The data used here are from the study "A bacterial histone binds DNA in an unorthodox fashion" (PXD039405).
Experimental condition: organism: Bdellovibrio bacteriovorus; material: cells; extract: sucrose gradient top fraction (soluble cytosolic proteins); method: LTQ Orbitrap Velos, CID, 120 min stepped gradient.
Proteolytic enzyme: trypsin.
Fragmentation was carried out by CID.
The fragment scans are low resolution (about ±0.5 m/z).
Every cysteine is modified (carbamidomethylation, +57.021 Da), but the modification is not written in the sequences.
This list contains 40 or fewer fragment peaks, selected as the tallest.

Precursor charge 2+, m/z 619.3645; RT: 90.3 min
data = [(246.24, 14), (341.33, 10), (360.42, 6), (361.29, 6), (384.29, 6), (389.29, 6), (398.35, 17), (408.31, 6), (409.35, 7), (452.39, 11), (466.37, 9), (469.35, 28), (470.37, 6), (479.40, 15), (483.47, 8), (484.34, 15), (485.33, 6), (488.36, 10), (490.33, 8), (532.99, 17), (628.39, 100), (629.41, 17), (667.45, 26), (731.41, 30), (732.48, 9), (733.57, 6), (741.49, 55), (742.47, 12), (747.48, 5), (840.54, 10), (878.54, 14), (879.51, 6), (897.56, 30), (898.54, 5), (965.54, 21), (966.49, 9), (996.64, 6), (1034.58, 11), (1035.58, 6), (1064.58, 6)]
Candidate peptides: {"GAIVGVIGPNGVGK": 0.99}
Modified residues: none; Formula: C55H96N16O16; Error: -3.7 ppm; Intensity explained: 63%; Precursor neutral mass: 1236.714 Da; Order not shown by the fragments: G1-I3, P9-N10, G11-V12, G13-K14
Interpreted peaks: y4 (360.42), y7 (628.39), y8 (741.49), y9 (840.54), y10 (897.56), y11 (996.64), b4 (341.33), b5 (398.35), b8 (667.45), b10 (878.54), b12 (1034.58), b6-18 (479.40), b9-17 (747.48), a6 (469.35), y7 isotope (629.41), y8 isotope (742.47), y10 isotope (898.54), b12 isotope (1035.58)